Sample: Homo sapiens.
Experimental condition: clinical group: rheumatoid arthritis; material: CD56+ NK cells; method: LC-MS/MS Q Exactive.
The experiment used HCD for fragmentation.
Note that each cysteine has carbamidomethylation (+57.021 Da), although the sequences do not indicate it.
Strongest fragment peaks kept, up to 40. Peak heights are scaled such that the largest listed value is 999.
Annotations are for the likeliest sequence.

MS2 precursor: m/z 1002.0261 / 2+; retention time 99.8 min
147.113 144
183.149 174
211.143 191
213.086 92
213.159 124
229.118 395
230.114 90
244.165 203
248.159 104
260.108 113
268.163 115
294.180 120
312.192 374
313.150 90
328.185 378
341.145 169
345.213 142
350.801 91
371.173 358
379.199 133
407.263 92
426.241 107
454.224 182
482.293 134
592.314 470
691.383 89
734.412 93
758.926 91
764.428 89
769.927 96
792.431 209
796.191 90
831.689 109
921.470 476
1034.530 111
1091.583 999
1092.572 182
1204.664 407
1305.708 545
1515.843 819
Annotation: 147.113 y1 +K | 248.159 y2 +T | 379.199 y3 +M | 592.314 y6 +GGV | 691.383 y7 +V | 792.431 y8 +T | 921.470 y9 +E | 1091.583 y11 +GI | 1204.664 y12 +L | 1305.708 y13 +T | 1515.843 y15 +PL | 229.118 b2 +LD | 328.185 b3 +V | 183.149 int PL-CO | 211.143 int PL | 260.108 int VC | 294.180 int PLT-H2O | 312.192 int PLT | 371.173 int CPL | 482.293 int PLTLG
Candidate sequences: {"LDVCPLTLGIETVGGVMTK": "99%"}
Mods: only the fixed ones | Elemental formula: C87H151N21O28S2 | Calculated monoisotopic mass: 2002.0479 Da | Species: Homo sapiens | Measured neutral mass: 2002.038 Da